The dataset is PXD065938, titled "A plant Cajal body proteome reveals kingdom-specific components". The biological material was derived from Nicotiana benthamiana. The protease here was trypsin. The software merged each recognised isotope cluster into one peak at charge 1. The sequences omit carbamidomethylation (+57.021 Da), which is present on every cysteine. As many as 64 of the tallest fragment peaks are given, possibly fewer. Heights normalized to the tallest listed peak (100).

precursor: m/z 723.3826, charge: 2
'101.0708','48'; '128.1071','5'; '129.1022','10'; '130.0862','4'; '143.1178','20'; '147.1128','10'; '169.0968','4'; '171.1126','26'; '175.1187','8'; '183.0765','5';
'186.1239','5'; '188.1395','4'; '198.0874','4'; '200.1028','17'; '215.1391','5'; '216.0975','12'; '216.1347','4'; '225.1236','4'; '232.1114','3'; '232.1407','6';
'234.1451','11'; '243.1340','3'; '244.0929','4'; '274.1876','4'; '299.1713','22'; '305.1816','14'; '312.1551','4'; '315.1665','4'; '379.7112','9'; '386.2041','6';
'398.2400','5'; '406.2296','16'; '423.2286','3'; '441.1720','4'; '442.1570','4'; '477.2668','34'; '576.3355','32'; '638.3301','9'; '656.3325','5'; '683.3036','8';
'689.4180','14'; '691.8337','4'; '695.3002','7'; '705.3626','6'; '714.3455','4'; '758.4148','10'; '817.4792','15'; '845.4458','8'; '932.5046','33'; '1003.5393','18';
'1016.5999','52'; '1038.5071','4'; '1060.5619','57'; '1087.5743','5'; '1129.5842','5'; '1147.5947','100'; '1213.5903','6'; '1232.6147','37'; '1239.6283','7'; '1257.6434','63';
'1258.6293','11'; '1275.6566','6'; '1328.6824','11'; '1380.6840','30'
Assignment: VAQSGADQIVATASK (prob. 0.99)
PTMs: none; Elemental formula: C60H104N18O23; Calculated monoisotopic mass: 1444.7522 Da; Precursor error: -1.1 ppm; Bonds covered: 13 of 14; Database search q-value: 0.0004; Measured neutral mass: 1444.751 Da; Stretches of unproven order: V1-A2
Annotation: 101.0708 is Q immonium; 129.1022 is y1-H2O; 130.0862 is y1-NH3; 143.1178 is a2; 147.1128 is y1; 171.1126 is b2; 198.0874 is int QS-H2O; 200.1028 is int AQ; 216.0975 is int QS; 216.1347 is y2-H2O; 234.1451 is y2; 244.0929 is int DQ; 299.1713 is b3; 305.1816 is y3; 386.2041 is b4; 406.2296 is y4; 477.2668 is y5; 576.3355 is y6; 638.3301 is y13++; 689.4180 is y7; 817.4792 is y8; 932.5046 is y9; 1003.5393 is y10; 1060.5619 is y11; 1129.5842 is y12-H2O; 1147.5947 is y12; 1257.6434 is y13-H2O; 1258.6293 is y13-NH3; 1275.6566 is y13; 1328.6824 is y14-H2O